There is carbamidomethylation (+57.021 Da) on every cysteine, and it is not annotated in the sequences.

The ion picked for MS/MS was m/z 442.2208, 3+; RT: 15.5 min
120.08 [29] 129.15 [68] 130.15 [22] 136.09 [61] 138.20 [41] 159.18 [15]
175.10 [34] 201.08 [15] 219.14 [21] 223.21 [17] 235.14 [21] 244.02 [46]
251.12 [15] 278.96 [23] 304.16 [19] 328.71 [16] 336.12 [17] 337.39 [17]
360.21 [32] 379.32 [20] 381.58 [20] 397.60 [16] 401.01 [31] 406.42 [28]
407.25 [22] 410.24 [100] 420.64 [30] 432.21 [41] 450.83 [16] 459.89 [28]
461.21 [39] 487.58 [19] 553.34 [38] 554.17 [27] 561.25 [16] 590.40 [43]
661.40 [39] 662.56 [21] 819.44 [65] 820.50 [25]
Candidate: AGDYVGTAETGKR, 99%
Mods: none
Chemical formula: C55H89N17O21
Precursor error: -1.0 ppm
Share of listed intensity explained: 53%
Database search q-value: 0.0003
Fragment assignments:
b2: 129.15
immonium Y: 136.09
y1: 175.10
b3: 244.02
y3: 360.21
y7^2: 381.58
y8^2: 410.24
y9-18^2: 450.83
y9^2: 459.89
y4: 461.21
y5: 590.40
y6: 661.40
y6 M+1: 662.56
y8: 819.44
y8 M+1: 820.50

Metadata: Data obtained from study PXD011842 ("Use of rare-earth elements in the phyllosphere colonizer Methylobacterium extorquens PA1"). Taxonomy: Methylorubrum extorquens PA1. Proteolytic enzyme: trypsin. The fragmentation method was HCD, and the measurements were made on Orbitrap Fusion. MS2 resolution: low (0.5 m/z tolerance).